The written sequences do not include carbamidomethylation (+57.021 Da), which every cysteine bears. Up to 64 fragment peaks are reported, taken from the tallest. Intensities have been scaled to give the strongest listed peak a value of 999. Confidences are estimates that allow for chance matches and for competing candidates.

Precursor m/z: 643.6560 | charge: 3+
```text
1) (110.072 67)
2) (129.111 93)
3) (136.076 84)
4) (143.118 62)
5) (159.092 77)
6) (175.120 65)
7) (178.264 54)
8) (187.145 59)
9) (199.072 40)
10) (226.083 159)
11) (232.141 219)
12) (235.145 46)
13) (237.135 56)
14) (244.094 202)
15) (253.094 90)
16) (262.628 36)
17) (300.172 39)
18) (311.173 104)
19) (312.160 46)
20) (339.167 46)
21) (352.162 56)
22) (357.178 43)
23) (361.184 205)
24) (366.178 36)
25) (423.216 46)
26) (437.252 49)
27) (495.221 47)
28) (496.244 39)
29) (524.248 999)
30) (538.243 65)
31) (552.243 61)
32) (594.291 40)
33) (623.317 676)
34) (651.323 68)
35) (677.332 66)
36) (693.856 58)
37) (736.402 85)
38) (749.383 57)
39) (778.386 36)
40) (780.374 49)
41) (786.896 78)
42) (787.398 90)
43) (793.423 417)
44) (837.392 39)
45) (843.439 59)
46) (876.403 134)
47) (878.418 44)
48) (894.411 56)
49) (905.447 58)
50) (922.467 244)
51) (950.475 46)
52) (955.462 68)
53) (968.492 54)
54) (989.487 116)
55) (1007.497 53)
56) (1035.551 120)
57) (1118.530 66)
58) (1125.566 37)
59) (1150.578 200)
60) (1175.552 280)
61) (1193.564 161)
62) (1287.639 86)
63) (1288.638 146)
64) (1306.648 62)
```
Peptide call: ENIWVHDIEGLVYEGR
Confidence in the match: 0.50
Other candidates: ENIWVHDLEGLVYEGR, probability 0.50
Fragment matches (first sequence):
m/z 524.248: y4
m/z 623.317: y5
m/z 793.423: y7
m/z 1175.552: b10-H2O
m/z 922.467: y8
m/z 232.141: y2
m/z 361.184: y3
m/z 244.094: b2
m/z 1150.578: y10
m/z 1193.564: b10
m/z 226.083: b2-H2O
m/z 1288.638: b11-H2O
m/z 876.403: b7-H2O
m/z 1035.551: y9
m/z 989.487: b8-H2O
m/z 253.094: internal HD
m/z 787.398: y13++ M+1
m/z 1287.639: y11
m/z 736.402: y6
m/z 136.076: Imm-Y
m/z 786.896: y13++
m/z 159.092: Imm-W
m/z 110.072: Imm-H
m/z 1118.530: b9-H2O
m/z 175.120: y1
m/z 538.243: internal WVHD
m/z 1306.648: b11
m/z 843.439: y14++
m/z 905.447: y8-NH3
m/z 693.856: y12++
m/z 237.135: internal VH
m/z 352.162: internal VHD
m/z 894.411: b7
m/z 1007.497: b8
m/z 495.221: internal HDIE
m/z 423.216: internal WVH
m/z 339.167: b3-H2O
m/z 312.160: y5++
m/z 357.178: b3
m/z 300.172: internal IW
m/z 366.178: internal HDI
m/z 778.386: y13-NH3++
m/z 262.628: y4++

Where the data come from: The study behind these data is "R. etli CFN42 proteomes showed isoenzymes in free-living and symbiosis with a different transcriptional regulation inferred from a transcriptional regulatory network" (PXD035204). This sample is of Rhizobium etli CFN 42 origin. Recorded for this sample: strain: CFN42; material: free-living cells; setting: free-living culture; time: 6 h growth; medium: minimal medium with ammonium chloride and succinate. Proteins were proteolysed with trypsin. Note that the data were acquired on LTQ with HCD fragmentation.